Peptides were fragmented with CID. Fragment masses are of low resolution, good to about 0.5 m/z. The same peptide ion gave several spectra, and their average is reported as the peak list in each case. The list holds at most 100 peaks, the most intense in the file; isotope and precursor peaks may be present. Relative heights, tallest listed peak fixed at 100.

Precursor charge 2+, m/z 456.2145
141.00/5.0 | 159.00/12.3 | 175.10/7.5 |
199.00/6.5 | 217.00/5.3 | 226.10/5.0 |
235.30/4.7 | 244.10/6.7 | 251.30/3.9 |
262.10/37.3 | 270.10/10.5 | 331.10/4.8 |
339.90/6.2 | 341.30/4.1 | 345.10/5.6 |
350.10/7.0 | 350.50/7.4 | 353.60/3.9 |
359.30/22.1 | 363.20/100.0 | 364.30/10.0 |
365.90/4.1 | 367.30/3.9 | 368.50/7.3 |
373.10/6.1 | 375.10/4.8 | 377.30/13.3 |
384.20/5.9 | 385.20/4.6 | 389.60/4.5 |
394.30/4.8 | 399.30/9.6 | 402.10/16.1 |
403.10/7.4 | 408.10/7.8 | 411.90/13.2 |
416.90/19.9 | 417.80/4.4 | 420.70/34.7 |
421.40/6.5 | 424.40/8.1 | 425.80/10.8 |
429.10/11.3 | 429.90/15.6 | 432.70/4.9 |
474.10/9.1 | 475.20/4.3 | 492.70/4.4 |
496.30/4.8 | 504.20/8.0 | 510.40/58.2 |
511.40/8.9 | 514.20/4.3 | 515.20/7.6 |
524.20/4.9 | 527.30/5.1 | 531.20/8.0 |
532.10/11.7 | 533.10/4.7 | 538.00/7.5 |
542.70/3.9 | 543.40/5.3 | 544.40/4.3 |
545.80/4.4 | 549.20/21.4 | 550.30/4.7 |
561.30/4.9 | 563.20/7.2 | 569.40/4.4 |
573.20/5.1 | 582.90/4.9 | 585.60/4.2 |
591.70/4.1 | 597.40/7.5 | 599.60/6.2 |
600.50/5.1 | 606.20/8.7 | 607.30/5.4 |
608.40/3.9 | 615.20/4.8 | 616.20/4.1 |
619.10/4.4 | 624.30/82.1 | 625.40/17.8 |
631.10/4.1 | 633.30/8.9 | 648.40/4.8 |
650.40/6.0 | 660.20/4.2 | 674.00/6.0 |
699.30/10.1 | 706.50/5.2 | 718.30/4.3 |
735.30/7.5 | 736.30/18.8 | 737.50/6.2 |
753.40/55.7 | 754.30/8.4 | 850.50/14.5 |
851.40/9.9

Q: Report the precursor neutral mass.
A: M = (m/z − 1.00728) × 2 = 910.414 Da.

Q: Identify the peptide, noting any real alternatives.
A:
- ASENFTSR (99%)

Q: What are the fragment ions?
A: 363.20 is y3, 624.30 is y5, 510.40 is y4, 753.40 is y6, 262.10 is y2, 420.70 is y7^2+, 549.20 is b5, 736.30 is y6-17, 625.40 is y5 13C, 402.10 is b4, 377.30 is y6^2+, 159.00 is b2, 532.10 is b5-17, 270.10 is b3-18, 364.30 is y3 13C, 511.40 is y4 13C, 633.30 is b6-17, 754.30 is y6 13C, 531.20 is b5-18, 735.30 is y6-18, 175.10 is y1, 244.10 is y2-18, 384.20 is b4-18, 141.00 is b2-18, 533.10 is b5-17 13C, 550.30 is b5 13C

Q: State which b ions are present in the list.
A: b2, b4 and b5.

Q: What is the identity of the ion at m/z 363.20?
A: The peak at m/z 363.20 belongs to y3, i.e. the last 3 residues (TSR), charge 1+.

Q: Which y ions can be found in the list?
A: y1, y2, y3, y4, y5, y6 and y7.

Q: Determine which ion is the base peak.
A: Ion y3 is the peak at m/z 363.20: the last 3 residues (TSR), charge 1+.